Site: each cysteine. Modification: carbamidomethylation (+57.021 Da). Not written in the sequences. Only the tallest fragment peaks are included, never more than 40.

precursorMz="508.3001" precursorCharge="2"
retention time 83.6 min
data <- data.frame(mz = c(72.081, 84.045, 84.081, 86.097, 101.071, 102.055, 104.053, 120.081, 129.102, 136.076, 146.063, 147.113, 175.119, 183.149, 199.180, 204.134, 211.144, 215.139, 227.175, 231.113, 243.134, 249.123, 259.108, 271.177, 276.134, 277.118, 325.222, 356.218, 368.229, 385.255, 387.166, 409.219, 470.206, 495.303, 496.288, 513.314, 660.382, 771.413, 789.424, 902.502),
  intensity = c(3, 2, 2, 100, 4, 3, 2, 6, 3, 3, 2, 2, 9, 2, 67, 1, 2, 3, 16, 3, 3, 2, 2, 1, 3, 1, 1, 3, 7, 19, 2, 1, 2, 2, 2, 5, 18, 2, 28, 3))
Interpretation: LIEFQPLR, 0.99
Modified residues: none
Calculated mass: 1014.5862 Da
From protein: N-acetylgalactosamine kinase (galk2, A0A8C4EIR2)
Protein positions: 204-211
Protein's organism: Dicentrarchus labrax
Observed mass: 1014.586 Da
Peak identities: 84.045 = imm. E-H2O; 86.097 = imm. L/I; 101.071 = imm. Q; 102.055 = imm. E; 120.081 = imm. F; 175.119 = y1; 183.149 = int(PL-CO); 199.180 = a2; 211.144 = int(PL); 215.139 = int(IE-CO); 227.175 = b2; 243.134 = int(IE); 249.123 = int(EF-CO); 259.108 = int(EF-H2O); 271.177 = y2-NH3; 276.134 = int(FQ); 277.118 = int(EF); 356.218 = b3; 368.229 = y3-NH3; 385.255 = y3; 495.303 = y4-H2O; 496.288 = y4-NH3; 513.314 = y4; 660.382 = y5; 771.413 = y6-H2O; 789.424 = y6; 902.502 = y7

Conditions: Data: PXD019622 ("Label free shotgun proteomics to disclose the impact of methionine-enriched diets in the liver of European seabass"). This one is from Dicentrarchus labrax. Sample details: material: liver; time: 85 days of feeding. Protein cleavage by trypsin. Data acquired on Q Exactive.